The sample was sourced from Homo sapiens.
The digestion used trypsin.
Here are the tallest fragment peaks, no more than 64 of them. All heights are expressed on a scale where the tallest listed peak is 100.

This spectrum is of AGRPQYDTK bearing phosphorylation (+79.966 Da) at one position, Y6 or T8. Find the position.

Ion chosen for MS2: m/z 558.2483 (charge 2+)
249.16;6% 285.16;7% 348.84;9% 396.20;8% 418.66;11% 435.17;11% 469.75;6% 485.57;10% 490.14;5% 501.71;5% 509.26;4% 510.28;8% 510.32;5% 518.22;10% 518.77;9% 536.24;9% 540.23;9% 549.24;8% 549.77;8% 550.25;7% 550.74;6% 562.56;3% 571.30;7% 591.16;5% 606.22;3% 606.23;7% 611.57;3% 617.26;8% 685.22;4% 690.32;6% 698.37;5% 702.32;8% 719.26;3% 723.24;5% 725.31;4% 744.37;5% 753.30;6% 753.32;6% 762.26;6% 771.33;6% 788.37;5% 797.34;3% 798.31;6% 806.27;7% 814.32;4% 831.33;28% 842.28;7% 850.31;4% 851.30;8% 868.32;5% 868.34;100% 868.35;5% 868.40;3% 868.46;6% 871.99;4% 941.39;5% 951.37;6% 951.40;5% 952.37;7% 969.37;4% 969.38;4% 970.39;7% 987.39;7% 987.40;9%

The site is Y6, and the peptide is written AGRPQY[Phospho]DTK. The evidence from b6 at 753.30 and b7 at 868.34 fits Y6 and not T8.

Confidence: 99%
Peak assignments: 868.34 = b7, 831.33 = y6, 549.24 = precursor-H2O++, 851.30 = b7-NH3, 510.28 = b5, 970.39 = y7-NH3, 285.16 = b3, 952.37 = b8-NH3, 753.30 = b6, 951.37 = b8-H2O, 941.39 = a8, 509.26 = precursor-H3PO4++, 725.31 = a6, 969.38 = b8, 850.31 = b7-H2O, 685.22 = int. PQY[Phospho]DT, 606.22 = y4